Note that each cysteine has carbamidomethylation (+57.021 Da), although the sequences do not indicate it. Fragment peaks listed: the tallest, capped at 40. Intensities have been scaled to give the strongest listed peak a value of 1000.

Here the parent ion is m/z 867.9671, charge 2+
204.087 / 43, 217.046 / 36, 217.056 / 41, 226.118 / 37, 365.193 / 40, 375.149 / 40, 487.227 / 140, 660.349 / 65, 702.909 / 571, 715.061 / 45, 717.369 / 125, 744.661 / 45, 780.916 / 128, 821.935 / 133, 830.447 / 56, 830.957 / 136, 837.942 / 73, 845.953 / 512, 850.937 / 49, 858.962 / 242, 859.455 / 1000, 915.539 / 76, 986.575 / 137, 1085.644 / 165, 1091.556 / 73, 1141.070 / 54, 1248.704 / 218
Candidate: TNDRYVASLAARNKVG
Assignment confidence: almost certain, 99%
Modified residues: none; Formula: C73H123N25O24; Calculated monoisotopic mass: 1733.9173 Da; Precursor error: +1.4 ppm; Share of listed intensity explained: 69%; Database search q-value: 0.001; Organism: Mus musculus
Fragment annotation: 859.455 prec-NH3^2 | 702.909 y(13)^2 | 858.962 prec-H2O^2 | 1248.704 y(12) | 1085.644 y(11) | 487.227 b(4) | 986.575 y(10) | 821.935 b(15)-NH3^2 | 780.916 b(14)^2 | 915.539 y(9) | 1091.556 b(10) | 830.447 b(15)^2

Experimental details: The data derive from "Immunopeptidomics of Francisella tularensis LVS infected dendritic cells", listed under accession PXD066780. Prep note: protease digestion skipped. The instrument was Q Exactive.